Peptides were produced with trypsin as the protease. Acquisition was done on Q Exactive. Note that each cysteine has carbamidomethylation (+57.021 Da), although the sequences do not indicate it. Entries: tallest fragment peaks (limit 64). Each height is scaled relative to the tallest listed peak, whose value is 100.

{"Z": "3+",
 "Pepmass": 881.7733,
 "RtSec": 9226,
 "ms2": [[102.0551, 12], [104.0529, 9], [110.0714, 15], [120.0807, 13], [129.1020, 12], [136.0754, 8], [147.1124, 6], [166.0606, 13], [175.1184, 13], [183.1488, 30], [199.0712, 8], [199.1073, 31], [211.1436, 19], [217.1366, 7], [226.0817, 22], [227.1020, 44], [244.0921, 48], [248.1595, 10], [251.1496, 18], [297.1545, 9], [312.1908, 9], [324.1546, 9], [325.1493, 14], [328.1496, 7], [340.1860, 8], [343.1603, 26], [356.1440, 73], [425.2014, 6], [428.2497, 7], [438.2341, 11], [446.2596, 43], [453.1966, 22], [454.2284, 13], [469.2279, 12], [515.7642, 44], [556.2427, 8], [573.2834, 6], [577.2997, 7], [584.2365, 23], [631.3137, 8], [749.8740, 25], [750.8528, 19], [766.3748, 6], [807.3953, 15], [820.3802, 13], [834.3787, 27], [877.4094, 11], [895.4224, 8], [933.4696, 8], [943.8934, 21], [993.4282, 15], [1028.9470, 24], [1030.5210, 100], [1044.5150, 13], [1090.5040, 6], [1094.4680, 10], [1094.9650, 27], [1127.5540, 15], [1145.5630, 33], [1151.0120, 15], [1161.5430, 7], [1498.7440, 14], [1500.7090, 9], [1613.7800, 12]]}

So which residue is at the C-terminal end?
It is lysine (K).

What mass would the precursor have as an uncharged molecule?
Take the m/z, subtract 1.00728, multiply what remains by 3, and you get 2642.298 Da.

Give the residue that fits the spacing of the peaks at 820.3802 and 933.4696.
They sit 113.0894 apart, and that matches leucine or isoleucine (L/I) (residue mass 113.0841).

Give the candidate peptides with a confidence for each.
IHPPEEMPLTPEEIPIENMPTTK - high

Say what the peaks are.
1030.5210: y(9), 356.1440: int(PEE), 227.1020: int(PE), 515.7642: y(9)^2, 446.2596: y(4), 1145.5630: b(10), 199.1073: int(TP), 183.1488: int(PL-CO), 834.3787: b(7), 749.8740: y(13)^2, 584.2365: int(PPEEM), 453.1966: int(PPEE), 750.8528: b(13)^2, 211.1436: int(PL), 251.1496: b(2), 807.3953: b(14)^2, 1127.5540: b(10)-H2O, 110.0714: imm(H), 1498.7440: y(13), 1044.5150: b(9), 454.2284: int(PIEN), 820.3802: y(7), 102.0551: imm(E), 1613.7800: b(14), 129.1020: y(1)-H2O, 469.2279: int(PEEI), 248.1595: y(2), 324.1546: int(PPE), 1500.7090: b(13), 104.0529: imm(M), 312.1908: int(PLT), 340.1860: int(EIP), 933.4696: y(8), 577.2997: y(5), 428.2497: y(4)-H2O, 328.1496: int(TPE), 147.1124: y(1), 573.2834: b(10)^2
Likely interfering peptide: ENVLMAVSCDTFDASKEDINNDR/3 at m/z 881.73, with 175.1184: y(1), 244.0921: b(2), 343.1603: b(3), 631.3137: y(5), 1090.5040: y(9), 1161.5430: y(10)